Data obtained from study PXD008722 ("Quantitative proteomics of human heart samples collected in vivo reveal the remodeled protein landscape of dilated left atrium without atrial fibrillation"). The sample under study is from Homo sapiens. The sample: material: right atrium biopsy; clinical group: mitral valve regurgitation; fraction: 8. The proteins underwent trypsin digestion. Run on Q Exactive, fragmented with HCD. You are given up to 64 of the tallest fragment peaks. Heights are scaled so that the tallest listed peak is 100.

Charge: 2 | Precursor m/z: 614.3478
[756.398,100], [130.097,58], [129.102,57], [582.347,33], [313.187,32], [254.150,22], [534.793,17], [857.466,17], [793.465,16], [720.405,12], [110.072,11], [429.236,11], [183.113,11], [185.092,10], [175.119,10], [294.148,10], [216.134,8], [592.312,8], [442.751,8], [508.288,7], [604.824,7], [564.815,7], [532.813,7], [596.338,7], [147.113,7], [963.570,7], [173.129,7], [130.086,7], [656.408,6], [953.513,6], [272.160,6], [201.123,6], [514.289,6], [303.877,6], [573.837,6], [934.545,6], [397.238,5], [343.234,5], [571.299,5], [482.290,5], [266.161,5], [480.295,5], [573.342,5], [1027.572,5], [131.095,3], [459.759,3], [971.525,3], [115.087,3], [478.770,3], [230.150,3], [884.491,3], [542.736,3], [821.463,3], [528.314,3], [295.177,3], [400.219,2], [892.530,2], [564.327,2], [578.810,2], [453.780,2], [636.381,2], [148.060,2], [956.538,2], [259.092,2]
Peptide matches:
  VTAVHKANIM[Oxidation]K, probability 0.99
PTMs: oxidation on M10; Elemental formula: C53H94N16O15S; Calculated mass: 1226.6805 Da; Precursor error: +0.4 ppm; Cleavages seen: 9 of 10; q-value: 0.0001; Observed mass: 1226.681 Da; Residues whose order the peaks leave open: A7-N8
Peaks accounted for:
mz,ion
110.072,H immonium
129.102,y1-H2O+
130.086,y1-NH3+
147.113,y1+
173.129,a2+
183.113,b2-H2O+
201.123,b2+
230.150,y2-CH4SO+
254.150,b3-H2O+
272.160,b3+
294.148,y2+
343.234,y3-CH4SO+
397.238,y7-CH4SO++
429.236,y7++
478.770,y8++
480.295,a5+
482.290,y9-CH4SO++
508.288,b5+
514.289,y9++
528.314,y5-CH4SO+
532.813,y10-CH4SO++
564.815,y10++
582.347,p-CH4SO++
592.312,y5+
636.381,b6+
656.408,y6-CH4SO+
720.405,y6+
793.465,a8+
821.463,b8+
857.466,y7+
892.530,y8-CH4SO+
934.545,b9+
956.538,y8+
963.570,y9-CH4SO+
1027.572,y9+